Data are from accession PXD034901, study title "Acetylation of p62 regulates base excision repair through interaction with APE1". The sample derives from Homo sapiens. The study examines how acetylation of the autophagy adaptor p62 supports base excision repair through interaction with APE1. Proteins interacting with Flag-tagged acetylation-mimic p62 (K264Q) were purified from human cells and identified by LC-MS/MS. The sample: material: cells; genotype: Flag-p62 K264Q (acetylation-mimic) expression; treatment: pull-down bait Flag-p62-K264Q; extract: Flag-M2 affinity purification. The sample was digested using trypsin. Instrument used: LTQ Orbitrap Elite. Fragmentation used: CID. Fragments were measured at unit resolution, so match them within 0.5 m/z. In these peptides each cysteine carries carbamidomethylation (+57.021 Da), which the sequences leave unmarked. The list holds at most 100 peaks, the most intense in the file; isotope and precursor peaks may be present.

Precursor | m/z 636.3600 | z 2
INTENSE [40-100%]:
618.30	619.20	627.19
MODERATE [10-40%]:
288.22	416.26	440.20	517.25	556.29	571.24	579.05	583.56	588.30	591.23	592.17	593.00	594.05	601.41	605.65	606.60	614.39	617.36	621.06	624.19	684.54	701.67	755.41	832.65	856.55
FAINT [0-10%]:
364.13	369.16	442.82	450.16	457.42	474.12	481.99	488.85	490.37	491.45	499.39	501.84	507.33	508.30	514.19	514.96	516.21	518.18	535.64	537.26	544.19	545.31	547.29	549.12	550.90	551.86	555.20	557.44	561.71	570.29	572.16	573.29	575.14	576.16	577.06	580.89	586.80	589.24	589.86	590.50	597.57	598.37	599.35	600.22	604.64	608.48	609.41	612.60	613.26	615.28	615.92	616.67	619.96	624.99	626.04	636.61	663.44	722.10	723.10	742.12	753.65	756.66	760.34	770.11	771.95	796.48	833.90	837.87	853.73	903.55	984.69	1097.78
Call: (fo)-VLQAMLATQLR
Confidence in the match: 90%
PTMs: formylation on the N-terminus; Theoretical neutral mass: 1270.7067 Da; Explained intensity: 27%; Backbone bonds with an ion: 8 of 10; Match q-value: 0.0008; Protein: Glypican-1 (GPC1, P35052); Taxon: Homo sapiens
Marked peaks: 627.19 (parent-H2O++), 517.25 (y4), 588.30 (y5), 684.54 (b6 or y6-NH3), 755.41 (b7), 571.24 (b5), 701.67 (y6), 440.20 (b4), 288.22 (y2), 416.26 (y3), 856.55 (b8), 832.65 (y7), 1097.78 (b10), 570.29 (y5-H2O), 572.16 (b5 13C), 903.55 (y8), 499.39 (y4-H2O), 369.16 (b3), 518.18 (y4 13C), 589.24 (y5 13C)